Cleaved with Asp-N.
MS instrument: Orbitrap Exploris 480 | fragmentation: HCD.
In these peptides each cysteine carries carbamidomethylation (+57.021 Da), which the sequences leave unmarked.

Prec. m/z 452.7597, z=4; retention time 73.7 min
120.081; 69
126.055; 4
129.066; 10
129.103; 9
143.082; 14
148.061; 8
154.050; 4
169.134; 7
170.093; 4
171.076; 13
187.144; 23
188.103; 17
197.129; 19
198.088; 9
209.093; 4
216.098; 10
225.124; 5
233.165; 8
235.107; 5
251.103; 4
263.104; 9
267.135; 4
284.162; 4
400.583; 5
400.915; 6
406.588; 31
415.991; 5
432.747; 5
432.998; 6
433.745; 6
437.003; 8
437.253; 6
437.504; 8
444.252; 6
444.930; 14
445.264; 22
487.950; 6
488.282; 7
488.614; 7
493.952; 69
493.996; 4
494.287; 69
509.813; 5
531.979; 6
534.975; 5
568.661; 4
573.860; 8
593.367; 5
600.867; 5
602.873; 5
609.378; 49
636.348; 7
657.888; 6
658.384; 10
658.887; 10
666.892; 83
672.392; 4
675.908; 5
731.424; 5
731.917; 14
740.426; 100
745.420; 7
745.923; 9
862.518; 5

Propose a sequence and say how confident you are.
NTIFDAKRLIGRKFE
Est. probability: 99%

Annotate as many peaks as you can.
m/z 148.061: y1
m/z 636.348: y5
m/z 862.518: y7
m/z 509.813: y8++
m/z 573.860: y9++
m/z 609.378: y10++
m/z 406.588: y10+++
m/z 666.892: y11++
m/z 444.930: y11+++
m/z 740.426: y12++
m/z 493.952: y12+++
m/z 216.098: b2
m/z 731.424: y6-H2O
m/z 600.867: y10-NH3++
m/z 657.888: y11-H2O++
m/z 658.384: y11-NH3++
m/z 731.917: y12-NH3++
m/z 198.088: b2-H2O
m/z 188.103: a2
m/z 235.107: int FD-CO
m/z 263.104: int FD
m/z 120.081: F immonium
m/z 445.264: y11+++ isotope
m/z 494.287: y12+++ isotope
m/z 658.887: y11-NH3++ isotope

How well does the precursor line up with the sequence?
The calculated m/z is 452.7599, so the error is -0.4 ppm.

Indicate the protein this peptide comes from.
Heat shock 70 kDa protein cognate 4 (LOC113506423, A0A7E5WY23), residues 67 to 81 (shared; other genes: 2).